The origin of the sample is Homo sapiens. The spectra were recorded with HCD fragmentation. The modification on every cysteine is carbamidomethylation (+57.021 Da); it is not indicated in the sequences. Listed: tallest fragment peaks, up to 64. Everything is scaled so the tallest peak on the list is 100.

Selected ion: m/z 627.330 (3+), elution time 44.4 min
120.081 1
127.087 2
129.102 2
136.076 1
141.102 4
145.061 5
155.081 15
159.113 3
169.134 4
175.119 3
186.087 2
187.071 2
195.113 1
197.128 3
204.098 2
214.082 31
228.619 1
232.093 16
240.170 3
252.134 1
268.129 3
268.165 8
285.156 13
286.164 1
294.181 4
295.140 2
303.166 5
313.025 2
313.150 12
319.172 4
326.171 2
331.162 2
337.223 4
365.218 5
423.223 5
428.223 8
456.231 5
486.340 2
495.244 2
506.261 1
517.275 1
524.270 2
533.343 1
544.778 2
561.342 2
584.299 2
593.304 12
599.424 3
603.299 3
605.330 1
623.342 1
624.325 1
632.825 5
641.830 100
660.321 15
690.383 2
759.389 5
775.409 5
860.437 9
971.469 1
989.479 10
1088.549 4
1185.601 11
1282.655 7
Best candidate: SGSVPGLPPVETVGFHGSR
How sure: 99%
Calculated monoisotopic mass: 1878.9588 Da
Intensity explained: 84%
From protein: U5 small nuclear ribonucleoprotein TSSC4 (TSSC4, Q9Y5U2)
Precursor neutral mass: 1878.968 Da
Fragment matches: y1 at 175.12, y3 at 319.17, y4 at 456.23, y4++ at 228.62, y5 at 603.30, y6 at 660.32, y7 at 759.39, y8 at 860.44, y9 at 989.48, y9++ at 495.24, y10 at 1088.55, y10++ at 544.78, y11 at 1185.60, y11++ at 593.30, y12 at 1282.66, y12++ at 641.83, y15++ at 775.41, b2 at 145.06, b3 at 232.09, b4 at 331.16, y9-H2O at 971.47, y11-H2O++ at 584.30, y12-H2O++ at 632.83, b3-H2O at 214.08, b4-H2O at 313.15, a3 at 204.10, a4 at 303.17, internal-PG-CO at 127.09, internal-PG at 155.08, internal-VP-CO at 169.13, internal-PP at 195.11, internal-VP at 197.13, internal-PGL at 268.17, internal-PPV at 294.18, internal-PVE at 326.17, internal-PGLP at 365.22, internal-PPVE at 423.22, internal-PPVET at 524.27, internal-PGLPPV at 561.34, internal-PPVETV at 623.34, imm. F at 120.08